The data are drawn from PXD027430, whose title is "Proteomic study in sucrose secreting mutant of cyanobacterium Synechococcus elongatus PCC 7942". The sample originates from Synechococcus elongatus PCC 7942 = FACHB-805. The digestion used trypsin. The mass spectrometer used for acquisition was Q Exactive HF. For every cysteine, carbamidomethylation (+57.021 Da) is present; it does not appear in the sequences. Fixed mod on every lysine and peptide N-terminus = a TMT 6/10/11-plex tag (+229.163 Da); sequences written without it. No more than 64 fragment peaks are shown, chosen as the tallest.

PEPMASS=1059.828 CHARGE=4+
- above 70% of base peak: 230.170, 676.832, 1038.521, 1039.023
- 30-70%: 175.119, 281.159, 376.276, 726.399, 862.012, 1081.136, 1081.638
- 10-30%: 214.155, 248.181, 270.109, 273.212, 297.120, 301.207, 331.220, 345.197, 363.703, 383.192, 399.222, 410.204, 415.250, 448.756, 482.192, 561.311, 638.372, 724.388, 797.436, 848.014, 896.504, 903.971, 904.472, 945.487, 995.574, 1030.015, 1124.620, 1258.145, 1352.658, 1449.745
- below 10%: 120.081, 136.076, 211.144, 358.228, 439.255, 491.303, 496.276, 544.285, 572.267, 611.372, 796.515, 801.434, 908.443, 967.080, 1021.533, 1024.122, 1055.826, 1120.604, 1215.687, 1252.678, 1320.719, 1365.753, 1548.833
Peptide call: AGGPVDAVVEQLKPLLDPGDLIIDGGNSLFTDTERR
P(correct): 99%
Calculated mass: 4235.2843 Da
Bonds covered: 19 of 35
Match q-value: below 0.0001
Observed mass: 4235.283 Da
Peak annotations:
- imm F, 120.081
- y1, 175.119
- int. PL, 211.144
- whole tag, 230.170
- int. DPG, 270.109
- a1, 273.212
- y4++, 281.159
- b1, 301.207
- y2, 331.220
- b2, 358.228
- int. PVDA, 383.192
- int. AVVE, 399.222
- b3, 415.250
- int. PLLD, 439.255
- int. PGDLI, 496.276
- y4-NH3, 544.285
- y4, 561.311
- b5, 611.372
- y12++, 676.832
- b6, 726.399
- b7, 797.436
- b13++, 862.012
- b8, 896.504
- y16++, 903.971
- y16++ isotope, 904.472
- b15++, 967.080
- b9, 995.574
- y19-NH3++, 1030.015
- y19++, 1038.521
- y19++ isotope, 1039.023
- b17++, 1081.136
- b17++ isotope, 1081.638
- b10, 1124.620
- b20++, 1215.687
- b11, 1252.678
- y12, 1352.658
- b12, 1365.753